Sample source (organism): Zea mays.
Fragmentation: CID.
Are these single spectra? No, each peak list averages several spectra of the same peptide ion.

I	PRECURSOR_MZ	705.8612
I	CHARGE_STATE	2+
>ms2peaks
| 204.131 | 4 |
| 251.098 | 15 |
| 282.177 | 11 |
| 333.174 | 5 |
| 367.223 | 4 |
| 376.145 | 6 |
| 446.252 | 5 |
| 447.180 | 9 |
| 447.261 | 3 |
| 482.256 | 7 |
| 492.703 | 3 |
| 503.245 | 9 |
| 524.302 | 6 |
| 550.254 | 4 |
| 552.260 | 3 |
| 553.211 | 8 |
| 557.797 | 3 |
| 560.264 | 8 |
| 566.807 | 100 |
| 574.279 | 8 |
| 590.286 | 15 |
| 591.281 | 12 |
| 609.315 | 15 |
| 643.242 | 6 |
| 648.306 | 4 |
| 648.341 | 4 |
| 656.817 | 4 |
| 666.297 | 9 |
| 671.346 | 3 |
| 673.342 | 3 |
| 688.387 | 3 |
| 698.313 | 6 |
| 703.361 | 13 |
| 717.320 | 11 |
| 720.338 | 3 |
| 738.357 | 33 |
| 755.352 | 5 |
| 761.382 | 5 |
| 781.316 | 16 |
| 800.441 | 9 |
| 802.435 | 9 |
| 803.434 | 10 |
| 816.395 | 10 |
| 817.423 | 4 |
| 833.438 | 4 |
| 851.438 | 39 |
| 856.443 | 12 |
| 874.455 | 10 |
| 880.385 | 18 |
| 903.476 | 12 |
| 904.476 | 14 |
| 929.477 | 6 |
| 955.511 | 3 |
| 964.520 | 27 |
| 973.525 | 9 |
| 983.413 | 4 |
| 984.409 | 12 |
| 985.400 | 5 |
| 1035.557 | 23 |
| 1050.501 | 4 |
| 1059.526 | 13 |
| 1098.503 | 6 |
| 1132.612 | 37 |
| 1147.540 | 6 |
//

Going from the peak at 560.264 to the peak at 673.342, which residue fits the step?
The spacing of 113.078 matches leucine or isoleucine (L/I), whose residue mass is 113.084.

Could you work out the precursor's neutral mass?
A neutral mass of 1409.708 Da follows from (m/z − 1.00728) × 2.

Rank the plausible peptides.
DYPALLEYLEGK 99%

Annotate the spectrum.
204.131 -> y2; 333.174 -> y3; 446.252 -> y4; 609.315 -> y5; 738.357 -> y6; 851.438 -> y7; 964.520 -> y8; 1035.557 -> y9; 1132.612 -> y10; 566.807 -> y10 2+; 648.341 -> y11 2+; 376.145 -> b3; 447.180 -> b4; 560.264 -> b5; 673.342 -> b6; 720.338 -> y6-H2O; 557.797 -> y10-H2O 2+; 251.098 -> a2; 282.177 -> int(PAL); 524.302 -> int(PALLE); 447.261 -> y4 isotope

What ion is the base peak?
The signal at m/z 566.807 is annotated y10 2+: the last 10 residues (PALLEYLEGK), charge 2+.

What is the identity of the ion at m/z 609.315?
The ion y5 gives the peak at m/z 609.315; it corresponds to the last 5 residues (YLEGK), charge 1+.

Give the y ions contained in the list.
y2, y3, y4, y5, y6, y7, y8, y9, y10 and y11.